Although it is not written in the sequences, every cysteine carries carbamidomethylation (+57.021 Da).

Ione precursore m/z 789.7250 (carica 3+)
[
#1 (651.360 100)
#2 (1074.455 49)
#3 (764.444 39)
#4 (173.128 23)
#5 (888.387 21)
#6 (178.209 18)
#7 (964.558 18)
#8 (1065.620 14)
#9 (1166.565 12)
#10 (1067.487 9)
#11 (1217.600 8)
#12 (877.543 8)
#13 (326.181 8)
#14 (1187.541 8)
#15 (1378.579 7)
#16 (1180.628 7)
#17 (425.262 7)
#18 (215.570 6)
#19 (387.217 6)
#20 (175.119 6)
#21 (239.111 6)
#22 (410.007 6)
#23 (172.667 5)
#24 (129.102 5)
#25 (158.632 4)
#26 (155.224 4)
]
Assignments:
175.119  y(1)
326.181  y(5)++
425.262  y(3)
651.360  y(5)
764.444  y(6)
888.387  b(7)
964.558  y(8)
1065.620  y(9)
1074.455  b(9)
1180.628  y(10)
1187.541  b(10)
Leading candidate: VIRDECN[Deamidated]GELDTSLLPEHLR
P(correct): 85%
Alternative assignments: n/a
Calculated monoisotopic mass: 2366.1536 Da
Error: -0.2 ppm
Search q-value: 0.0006
From protein: Uncharacterized protein LOC113505626 isoform X1 (LOC113505626, A0A7E5WTR7)
Protein positions: 1127-1146
Taxon: Trichoplusia ni

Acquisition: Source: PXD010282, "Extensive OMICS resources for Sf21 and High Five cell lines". Species in the dataset: Spodoptera frugiperda and Trichoplusia ni. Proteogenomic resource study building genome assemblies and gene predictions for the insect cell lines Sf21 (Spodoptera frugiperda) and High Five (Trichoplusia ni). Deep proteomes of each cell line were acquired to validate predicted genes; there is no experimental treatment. Sample details: strain: High Five; material: cells; extract: tryptic peptides, high pH reversed-phase prefractionated; method: MaxQuant Andromeda peak list, HCD FTMS. Proteins were subjected to digestion with trypsin. Fragments with a clear isotope pattern were recalculated as singly charged ions.